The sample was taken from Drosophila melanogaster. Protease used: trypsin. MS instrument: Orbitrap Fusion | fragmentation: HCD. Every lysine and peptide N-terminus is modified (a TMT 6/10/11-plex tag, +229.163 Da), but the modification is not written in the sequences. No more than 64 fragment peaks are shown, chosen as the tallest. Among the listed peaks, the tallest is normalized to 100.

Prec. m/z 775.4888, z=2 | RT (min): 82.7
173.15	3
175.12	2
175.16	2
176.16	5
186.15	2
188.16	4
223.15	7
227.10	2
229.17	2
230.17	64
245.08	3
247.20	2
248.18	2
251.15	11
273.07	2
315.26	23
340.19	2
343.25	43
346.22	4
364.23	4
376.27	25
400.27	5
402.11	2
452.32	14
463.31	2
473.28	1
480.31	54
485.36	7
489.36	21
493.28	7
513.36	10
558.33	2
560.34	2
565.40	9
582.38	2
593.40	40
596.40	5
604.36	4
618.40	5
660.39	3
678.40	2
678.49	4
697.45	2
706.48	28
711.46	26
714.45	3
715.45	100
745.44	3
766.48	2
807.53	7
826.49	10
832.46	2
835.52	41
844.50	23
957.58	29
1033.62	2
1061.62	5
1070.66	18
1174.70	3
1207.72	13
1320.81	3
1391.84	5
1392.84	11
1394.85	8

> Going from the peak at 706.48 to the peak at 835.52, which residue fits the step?
Taking the difference yields 129.04, in agreement with glutamate (E), residue mass 129.04.

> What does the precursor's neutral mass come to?
1548.963 Da = 2 × (m/z − 1.00728).

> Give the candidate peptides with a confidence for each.
LHLLEPELK
Chance of being right: 99%

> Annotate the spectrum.
376.27 y1 +K | 489.36 y2 +L | 618.40 y3 +E | 715.45 y4 +P | 844.50 y5 +E | 957.58 y6 +L | 1070.66 y7 +L | 1207.72 y8 +H | 604.36 y8++ | 343.25 b1 +L | 480.31 b2 +H | 593.40 b3 +L | 706.48 b4 +L | 835.52 b5 +E | 1061.62 b7 +PE | 1174.70 b8 +L | 697.45 y4-H2O | 826.49 y5-H2O | 315.26 a1 | 452.32 a2 | 565.40 a3 | 678.49 a4 | 807.53 a5 | 1033.62 a7 | 766.48 precursor-H2O++ | 223.15 HL-CO internal | 227.10 EP internal | 251.15 HL internal | 340.19 LEP internal | 364.23 HLL internal | 493.28 HLLE internal | 230.17 intact tag